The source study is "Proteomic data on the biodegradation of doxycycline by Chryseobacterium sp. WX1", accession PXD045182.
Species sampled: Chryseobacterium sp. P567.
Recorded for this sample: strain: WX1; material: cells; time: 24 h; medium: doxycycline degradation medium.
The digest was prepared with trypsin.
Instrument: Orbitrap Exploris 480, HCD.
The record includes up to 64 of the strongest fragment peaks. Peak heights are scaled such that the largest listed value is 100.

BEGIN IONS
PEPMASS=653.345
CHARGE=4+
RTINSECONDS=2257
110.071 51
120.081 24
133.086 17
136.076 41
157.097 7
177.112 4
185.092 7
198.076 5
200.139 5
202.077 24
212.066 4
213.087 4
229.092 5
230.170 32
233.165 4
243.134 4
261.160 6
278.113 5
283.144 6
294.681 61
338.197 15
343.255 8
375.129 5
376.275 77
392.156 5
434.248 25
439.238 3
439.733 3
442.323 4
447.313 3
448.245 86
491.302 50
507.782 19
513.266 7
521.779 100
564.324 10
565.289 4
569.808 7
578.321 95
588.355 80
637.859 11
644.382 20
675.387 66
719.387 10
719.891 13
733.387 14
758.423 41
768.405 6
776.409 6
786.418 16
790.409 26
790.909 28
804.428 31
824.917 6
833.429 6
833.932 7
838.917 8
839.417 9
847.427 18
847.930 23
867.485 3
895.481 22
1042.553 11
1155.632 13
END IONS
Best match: (+229.16)-LVSDNHFIFYNNLESPDK(+229.16) - 99%
PTMs: a TMT 6/10/11-plex tag on the N-terminus and a TMT 6/10/11-plex tag on K18 | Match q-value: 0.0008 | Measured neutral mass: 2609.351 Da | Stretches of unproven order: S3-D4, F9-Y10
Identified fragments:
110.071 immonium H
120.081 immonium F
136.076 immonium Y
157.097 int. SP-28
185.092 int. SP
213.087 int. PD
229.092 int. NN
230.170 tag ion
233.165 int. FI-28
243.134 int. LE
261.160 int. FI
278.113 int. YN
294.681 y3^2
338.197 y4^2
343.255 b1
376.275 y1
392.156 int. YNN
439.238 b6-18^2
439.733 b6-17^2
442.323 b2
448.245 b6^2
491.302 y2
513.266 b7-17^2
521.779 b7^2
569.808 b8-17^2
578.321 b8^2
588.355 y3
644.382 b4
675.387 y4
733.387 b10^2
758.423 b5
786.418 y5-18
790.409 b11^2
790.909 b11^2 iso1
804.428 y5
838.917 b12-17^2
839.417 b12-17^2 iso1
847.427 b12^2
847.930 b12^2 iso1
867.485 a6
895.481 b6
1042.553 b7
1155.632 b8